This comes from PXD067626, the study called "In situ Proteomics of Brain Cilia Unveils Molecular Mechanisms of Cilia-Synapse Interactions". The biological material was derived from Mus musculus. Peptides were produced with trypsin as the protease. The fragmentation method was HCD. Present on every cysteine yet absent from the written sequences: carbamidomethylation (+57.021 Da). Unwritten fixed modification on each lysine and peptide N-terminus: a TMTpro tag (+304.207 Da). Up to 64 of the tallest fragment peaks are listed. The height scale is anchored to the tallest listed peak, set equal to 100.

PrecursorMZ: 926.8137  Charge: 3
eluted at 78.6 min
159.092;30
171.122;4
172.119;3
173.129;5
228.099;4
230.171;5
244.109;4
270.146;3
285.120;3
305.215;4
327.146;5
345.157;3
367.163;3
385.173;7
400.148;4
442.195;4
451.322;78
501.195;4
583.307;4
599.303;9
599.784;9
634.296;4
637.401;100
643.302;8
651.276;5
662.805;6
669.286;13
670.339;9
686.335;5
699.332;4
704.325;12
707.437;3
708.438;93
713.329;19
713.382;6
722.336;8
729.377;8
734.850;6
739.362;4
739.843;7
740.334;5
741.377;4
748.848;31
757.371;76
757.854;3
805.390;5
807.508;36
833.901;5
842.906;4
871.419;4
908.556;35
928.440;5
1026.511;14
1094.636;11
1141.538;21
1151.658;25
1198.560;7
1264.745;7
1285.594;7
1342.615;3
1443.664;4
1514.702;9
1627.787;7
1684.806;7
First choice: none found
Measured neutral mass: 2777.419 Da